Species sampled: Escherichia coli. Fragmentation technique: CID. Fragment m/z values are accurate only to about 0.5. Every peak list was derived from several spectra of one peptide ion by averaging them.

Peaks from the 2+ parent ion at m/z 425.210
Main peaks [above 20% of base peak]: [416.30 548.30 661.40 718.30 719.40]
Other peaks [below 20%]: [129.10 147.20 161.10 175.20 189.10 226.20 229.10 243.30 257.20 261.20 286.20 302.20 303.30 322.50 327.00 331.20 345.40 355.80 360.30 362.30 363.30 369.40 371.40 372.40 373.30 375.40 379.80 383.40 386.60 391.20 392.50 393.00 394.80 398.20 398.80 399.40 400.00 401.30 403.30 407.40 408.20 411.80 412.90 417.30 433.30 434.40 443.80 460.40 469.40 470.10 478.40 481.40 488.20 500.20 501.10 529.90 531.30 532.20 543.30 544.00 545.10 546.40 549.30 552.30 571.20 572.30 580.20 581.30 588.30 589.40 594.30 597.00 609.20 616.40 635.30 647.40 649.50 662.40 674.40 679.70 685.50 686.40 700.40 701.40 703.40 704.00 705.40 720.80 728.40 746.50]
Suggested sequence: MGLDATNK
Probability correct: 99%
Lower-ranked matches: n/a
Calculated mass: 848.4062 Da
Share of listed intensity explained: 73%
Bonds covered: 6 of 7
Matched peaks:
- 189.10: b2
- 261.20: y2
- 302.20: b3
- 331.20: y6 2+
- 362.30: y3
- 363.30: y3 iso1
- 416.30: prec-H2O 2+
- 433.30: y4
- 434.40: y4 iso1
- 488.20: b5
- 548.30: y5
- 549.30: y5 iso1
- 571.20: b6-H2O
- 589.40: b6
- 661.40: y6
- 662.40: y6 iso1
- 686.40: b7-NH3
- 718.30: y7
- 719.40: y7 iso1